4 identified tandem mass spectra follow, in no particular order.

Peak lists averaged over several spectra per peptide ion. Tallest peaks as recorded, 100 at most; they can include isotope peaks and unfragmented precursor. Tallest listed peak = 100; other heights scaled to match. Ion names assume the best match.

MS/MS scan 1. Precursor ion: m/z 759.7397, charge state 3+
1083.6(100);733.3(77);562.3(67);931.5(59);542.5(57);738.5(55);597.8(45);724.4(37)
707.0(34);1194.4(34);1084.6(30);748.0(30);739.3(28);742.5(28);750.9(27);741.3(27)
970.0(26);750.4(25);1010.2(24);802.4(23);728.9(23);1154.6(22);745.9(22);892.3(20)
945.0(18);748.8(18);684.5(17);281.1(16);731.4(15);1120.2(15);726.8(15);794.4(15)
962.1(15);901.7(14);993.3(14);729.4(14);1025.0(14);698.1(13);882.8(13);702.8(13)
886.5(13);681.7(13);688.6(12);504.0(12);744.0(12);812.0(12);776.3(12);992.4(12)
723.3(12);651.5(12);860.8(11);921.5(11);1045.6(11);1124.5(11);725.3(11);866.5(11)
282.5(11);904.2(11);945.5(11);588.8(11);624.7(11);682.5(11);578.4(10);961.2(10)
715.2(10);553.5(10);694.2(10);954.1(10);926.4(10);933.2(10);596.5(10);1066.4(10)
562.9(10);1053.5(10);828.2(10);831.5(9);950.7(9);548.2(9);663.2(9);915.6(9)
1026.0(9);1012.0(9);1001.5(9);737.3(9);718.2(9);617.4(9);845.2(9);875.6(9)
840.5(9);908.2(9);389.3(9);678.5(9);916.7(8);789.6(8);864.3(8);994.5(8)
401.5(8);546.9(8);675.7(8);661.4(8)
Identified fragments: 389.3 = y3 +IEK; 617.4 = y5 +EV; 802.4 = y7 +NA; 915.6 = y8 +L; 1083.6 = y10 +PA; 542.5 = y10++; 1154.6 = y11 +A; 742.5 = y14++ +SEI; 908.2 = y17++ +FAI; 794.4 = b7; 562.3 = b10++ +SEI; 597.8 = b11++ +A; 738.5 = b14++ +PAL; 945.0 = b18++; 1001.5 = b19++ +I; 1084.6 = y10 13C
ID: M[+15.9949]TTIFAISEIAPALNAEVIEK - 0.99

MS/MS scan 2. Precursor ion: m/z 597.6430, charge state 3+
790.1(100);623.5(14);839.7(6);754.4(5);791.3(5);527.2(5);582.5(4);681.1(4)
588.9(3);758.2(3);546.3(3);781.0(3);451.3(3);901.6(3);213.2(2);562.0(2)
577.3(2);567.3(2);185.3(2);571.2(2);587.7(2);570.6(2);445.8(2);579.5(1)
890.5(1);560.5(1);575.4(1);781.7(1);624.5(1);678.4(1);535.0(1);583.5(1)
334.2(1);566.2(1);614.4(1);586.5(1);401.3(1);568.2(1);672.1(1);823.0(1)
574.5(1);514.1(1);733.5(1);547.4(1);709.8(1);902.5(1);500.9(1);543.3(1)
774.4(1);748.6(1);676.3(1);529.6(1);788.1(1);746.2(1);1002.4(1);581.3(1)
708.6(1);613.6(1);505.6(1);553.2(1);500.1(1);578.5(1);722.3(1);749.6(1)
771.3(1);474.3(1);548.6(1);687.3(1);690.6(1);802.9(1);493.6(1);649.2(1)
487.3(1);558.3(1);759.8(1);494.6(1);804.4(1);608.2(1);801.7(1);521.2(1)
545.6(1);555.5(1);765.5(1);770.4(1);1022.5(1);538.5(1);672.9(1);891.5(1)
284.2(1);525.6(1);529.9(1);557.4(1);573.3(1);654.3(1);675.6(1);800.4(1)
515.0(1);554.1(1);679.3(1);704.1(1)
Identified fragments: 577.3 = y5; 623.5 = y11++; 681.1 = y12++ +D; 754.4 = y13++ +M[+15.9949]; 790.1 = y14++ +A; 527.2 = y14+++; 839.7 = y15++ +V; 213.2 = b2 +IV; 546.3 = b5 +AM[+15.9949]D; 781.0 = y14-H2O++; 185.3 = a2; 547.4 = b5 13C
ID: IVAM[+15.9949]DPYGHLTPSVFK - 0.99

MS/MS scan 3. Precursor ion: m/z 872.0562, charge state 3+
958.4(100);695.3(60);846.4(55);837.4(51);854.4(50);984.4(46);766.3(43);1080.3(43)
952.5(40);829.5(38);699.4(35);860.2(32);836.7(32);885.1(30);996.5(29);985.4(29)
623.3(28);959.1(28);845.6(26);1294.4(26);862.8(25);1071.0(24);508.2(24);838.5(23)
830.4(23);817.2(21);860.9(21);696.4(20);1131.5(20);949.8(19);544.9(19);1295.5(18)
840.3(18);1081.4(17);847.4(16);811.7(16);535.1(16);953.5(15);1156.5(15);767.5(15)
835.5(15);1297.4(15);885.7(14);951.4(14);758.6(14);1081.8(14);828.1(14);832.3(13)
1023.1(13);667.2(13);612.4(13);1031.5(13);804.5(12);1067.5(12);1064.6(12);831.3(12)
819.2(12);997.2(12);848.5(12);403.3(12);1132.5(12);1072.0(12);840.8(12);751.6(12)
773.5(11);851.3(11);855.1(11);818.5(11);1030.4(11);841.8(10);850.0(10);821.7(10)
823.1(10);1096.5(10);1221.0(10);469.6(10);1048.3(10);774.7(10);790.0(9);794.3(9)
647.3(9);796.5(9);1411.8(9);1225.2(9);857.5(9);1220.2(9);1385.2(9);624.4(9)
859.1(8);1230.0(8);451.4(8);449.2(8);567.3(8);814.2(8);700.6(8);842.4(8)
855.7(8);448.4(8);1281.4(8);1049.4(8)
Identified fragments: 451.4 = y3 +FER; 508.2 = y4 +G; 623.3 = y5 +D; 952.5 = y8 +SNQ; 1281.4 = y11 +SLE; 836.7 = y15++; 885.1 = y16++ +P; 958.4 = y17++ +F; 1023.1 = y18++ +E; 1080.3 = y19++ +N; 699.4 = b6; 846.4 = b7 +F; 1030.4 = b9 +PS; 996.5 = b18++; 624.4 = y5 13C; 700.6 = b6 13C; 847.4 = b7 13C; 953.5 = y8 13C
ID: LNEVNEFPSSDTSLESNQDGFER - 0.99

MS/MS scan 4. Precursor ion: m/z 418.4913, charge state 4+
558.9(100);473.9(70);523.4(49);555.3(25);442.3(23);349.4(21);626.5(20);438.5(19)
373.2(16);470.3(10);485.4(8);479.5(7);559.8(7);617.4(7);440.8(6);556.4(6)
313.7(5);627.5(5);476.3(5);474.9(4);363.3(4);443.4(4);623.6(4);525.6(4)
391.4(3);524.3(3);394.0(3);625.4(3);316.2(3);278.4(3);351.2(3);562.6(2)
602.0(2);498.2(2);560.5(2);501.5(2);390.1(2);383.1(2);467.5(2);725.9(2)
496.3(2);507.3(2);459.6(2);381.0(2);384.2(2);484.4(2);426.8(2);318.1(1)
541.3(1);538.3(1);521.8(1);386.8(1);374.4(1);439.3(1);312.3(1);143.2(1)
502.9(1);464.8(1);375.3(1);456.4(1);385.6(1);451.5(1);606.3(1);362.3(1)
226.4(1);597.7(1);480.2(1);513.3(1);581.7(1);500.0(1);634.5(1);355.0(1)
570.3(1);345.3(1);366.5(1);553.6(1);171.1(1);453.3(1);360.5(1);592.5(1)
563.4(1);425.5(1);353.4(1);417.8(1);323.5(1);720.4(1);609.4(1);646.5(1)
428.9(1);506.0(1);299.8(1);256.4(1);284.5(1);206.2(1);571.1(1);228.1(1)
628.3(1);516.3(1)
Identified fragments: 438.5 = y8++; 473.9 = y9++ +A; 523.4 = y10++ +V; 349.4 = y10+++; 558.9 = y11++ +A; 373.2 = y11+++; 442.3 = b4; 555.3 = b5 +I; 278.4 = b5++; 626.5 = b6 +A; 363.3 = b7++ +V; 485.4 = y14-H2O+++; 443.4 = b4 13C; 556.4 = b5 13C
ID: KAELIAVADDVSVGRK - 0.90

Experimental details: The biological source of the sample is Schizosaccharomyces pombe. Frag. method: CID. Expect fragment mass errors of up to 0.5 m/z.